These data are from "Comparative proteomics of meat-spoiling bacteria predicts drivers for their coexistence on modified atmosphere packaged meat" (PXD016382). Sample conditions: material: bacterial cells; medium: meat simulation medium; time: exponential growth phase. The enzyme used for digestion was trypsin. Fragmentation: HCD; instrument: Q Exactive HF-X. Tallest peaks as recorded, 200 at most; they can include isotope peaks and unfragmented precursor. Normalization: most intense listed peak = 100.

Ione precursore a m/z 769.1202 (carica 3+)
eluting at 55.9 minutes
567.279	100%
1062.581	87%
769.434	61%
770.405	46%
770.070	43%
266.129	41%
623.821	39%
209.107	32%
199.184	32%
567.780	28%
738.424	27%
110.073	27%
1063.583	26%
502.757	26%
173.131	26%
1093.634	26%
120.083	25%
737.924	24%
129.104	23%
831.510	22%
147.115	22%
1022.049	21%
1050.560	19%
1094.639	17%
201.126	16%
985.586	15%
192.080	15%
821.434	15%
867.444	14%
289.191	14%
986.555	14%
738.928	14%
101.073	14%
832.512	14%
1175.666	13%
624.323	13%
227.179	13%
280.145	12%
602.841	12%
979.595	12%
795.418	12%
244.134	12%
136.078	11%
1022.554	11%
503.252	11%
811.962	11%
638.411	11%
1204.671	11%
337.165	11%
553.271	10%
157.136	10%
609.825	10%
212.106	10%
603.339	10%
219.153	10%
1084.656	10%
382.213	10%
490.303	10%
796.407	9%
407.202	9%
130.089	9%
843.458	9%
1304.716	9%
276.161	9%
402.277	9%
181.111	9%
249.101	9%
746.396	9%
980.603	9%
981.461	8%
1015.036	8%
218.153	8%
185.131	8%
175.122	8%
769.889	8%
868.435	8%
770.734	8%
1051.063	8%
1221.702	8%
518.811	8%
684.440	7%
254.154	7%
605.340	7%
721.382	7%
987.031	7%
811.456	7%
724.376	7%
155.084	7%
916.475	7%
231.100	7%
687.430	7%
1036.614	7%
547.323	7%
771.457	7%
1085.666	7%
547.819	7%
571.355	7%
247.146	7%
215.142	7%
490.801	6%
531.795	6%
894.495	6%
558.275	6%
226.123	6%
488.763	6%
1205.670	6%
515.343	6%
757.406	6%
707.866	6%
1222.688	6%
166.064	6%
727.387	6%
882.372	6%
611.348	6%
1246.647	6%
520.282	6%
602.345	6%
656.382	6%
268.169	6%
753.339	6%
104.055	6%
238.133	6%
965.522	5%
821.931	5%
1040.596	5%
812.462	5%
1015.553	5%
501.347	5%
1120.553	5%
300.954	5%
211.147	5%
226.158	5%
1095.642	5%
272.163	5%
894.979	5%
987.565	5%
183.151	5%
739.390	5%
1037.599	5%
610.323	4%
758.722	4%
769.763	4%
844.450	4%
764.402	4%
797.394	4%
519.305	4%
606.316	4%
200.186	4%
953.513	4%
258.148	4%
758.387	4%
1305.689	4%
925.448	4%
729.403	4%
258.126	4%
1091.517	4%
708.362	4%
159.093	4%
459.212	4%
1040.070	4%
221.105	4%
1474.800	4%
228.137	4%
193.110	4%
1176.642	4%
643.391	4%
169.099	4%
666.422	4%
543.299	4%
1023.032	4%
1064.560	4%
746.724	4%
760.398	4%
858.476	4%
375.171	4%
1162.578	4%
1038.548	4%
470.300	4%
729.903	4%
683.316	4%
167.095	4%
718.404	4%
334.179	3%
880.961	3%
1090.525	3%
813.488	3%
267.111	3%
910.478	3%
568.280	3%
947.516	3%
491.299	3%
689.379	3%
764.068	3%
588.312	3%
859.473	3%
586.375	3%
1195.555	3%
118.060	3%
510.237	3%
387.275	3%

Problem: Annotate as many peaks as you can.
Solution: 147.115 is y1 +K, 218.153 is y2 +A, 289.191 is y3 +A, 402.277 is y4 +I, 501.347 is y5 +V, 638.411 is y6 +H, 979.595 is y9 +PLM, 490.303 is y9++, 1036.614 is y10 +G, 518.811 is y10++, 1093.634 is y11 +G, 547.323 is y11++, 1221.702 is y12 +Q, 611.348 is y12++, 737.924 is y15++ +PGV, 811.456 is y16++ +F, 227.179 is b2 +II, 470.300 is b4 +DK, 571.355 is b5 +T, 684.440 is b6 +L, 831.510 is b7 +F, 985.586 is b9 +PG, 1084.656 is b10 +V, 129.104 is y1-H2O, 130.089 is y1-NH3, 201.126 is y2-NH3, 272.163 is y3-NH3, 1204.671 is y12-NH3, 602.841 is y12-NH3++, 666.422 is b6-H2O, 894.495 is b17-NH3++, 199.184 is a2, 212.106 is internal GGP, 254.154 is internal PGV, 268.169 is internal GPL, 382.213 is internal PGVQ, 101.073 is imm Q, 104.055 is imm M, 110.073 is imm H, 120.083 is imm F, 200.186 is a2 isotope, 490.801 is y9++ isotope, 491.299 is y9++ 2nd isotope, 603.339 is y12-NH3++ isotope, 738.424 is y15++ isotope, 738.928 is y15++ 2nd isotope, 811.962 is y16++ isotope, 812.462 is y16++ 2nd isotope, 832.512 is b7 isotope, 980.603 is y9 isotope, 1085.666 is b10 isotope, 1094.639 is y11 isotope, 1095.642 is y11 2nd isotope, 1205.670 is y12-NH3 isotope

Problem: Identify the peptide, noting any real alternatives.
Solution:
1. IIDKTLFPGVQGGPLMHVIAAK 0.99

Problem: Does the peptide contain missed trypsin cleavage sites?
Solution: Missed sites: 1, after K4.

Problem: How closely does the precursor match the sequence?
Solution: theoretical_mz=769.1082; error=+15.6 ppm.

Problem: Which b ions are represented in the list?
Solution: b2, b4, b5, b6, b7, b9 and b10.